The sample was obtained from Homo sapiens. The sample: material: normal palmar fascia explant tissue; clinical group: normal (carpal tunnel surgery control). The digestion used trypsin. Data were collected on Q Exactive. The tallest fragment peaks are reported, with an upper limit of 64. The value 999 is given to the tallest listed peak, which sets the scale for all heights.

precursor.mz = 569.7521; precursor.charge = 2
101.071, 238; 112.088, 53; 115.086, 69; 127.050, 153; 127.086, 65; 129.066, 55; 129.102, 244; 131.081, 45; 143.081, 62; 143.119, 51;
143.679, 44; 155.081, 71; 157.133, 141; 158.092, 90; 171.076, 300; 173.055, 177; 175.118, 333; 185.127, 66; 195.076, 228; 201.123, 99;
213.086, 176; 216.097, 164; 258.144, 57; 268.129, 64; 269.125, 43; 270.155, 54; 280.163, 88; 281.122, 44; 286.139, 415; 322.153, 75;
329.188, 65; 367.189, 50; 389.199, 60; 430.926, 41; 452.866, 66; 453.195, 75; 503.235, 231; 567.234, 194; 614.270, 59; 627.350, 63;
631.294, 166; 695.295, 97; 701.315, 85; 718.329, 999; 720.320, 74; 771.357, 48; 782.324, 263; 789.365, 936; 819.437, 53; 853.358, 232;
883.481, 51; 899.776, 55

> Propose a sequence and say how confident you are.
* GDIASQNMM(ox)R (confidence 0.90)
* GDIASQNM(ox)MR (confidence 0.10)
The peaks do not settle the modification site.

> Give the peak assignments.
y6-CH4SO at 718.329, y7-CH4SO at 789.365, b3 at 286.139, y1 at 175.118, y6 at 782.324, immonium Q at 101.071, y7 at 853.358, y4-CH4SO at 503.235, y4 at 567.234, b2 at 173.055, y5-CH4SO at 631.294, y5 at 695.295, y1-NH3 at 158.092, y3 at 453.195, y2 at 322.153, b3-H2O at 268.129, a3 at 258.144, immonium R-NH3 at 112.088